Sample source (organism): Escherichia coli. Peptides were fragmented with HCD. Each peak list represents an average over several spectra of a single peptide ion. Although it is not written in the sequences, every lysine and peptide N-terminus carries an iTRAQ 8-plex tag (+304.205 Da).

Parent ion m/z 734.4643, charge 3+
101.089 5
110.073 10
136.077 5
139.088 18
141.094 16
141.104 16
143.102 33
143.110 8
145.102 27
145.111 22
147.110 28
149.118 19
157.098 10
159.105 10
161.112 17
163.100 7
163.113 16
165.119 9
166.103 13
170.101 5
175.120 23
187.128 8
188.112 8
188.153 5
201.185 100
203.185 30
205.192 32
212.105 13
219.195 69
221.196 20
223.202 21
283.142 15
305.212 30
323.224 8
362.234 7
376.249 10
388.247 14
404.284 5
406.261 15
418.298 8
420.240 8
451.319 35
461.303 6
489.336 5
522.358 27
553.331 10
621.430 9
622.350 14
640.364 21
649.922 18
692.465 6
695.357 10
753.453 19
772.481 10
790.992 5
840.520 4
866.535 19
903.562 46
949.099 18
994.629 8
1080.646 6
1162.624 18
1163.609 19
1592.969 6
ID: TFSIIKPNAVAK (almost certain)
Formula: C81[13C]21H173N24[15N]3O25; Calculated mass: 2200.3712 Da; From protein: Nucleoside diphosphate kinase (ndk, P0A763); Residues: 6-17; Species: Escherichia coli
Annotation: 451.319 = y1 | 522.358 = y2 | 621.430 = y3 | 692.465 = y4 | 903.562 = y6 | 406.261 = b1 | 553.331 = b2 | 640.364 = b3 | 753.453 = b4 | 866.535 = b5 | 649.922 = b6++ | 790.992 = b9++ | 840.520 = b10++ | 622.350 = b3-H2O | 283.142 = int. PNA | 305.212 = tag ion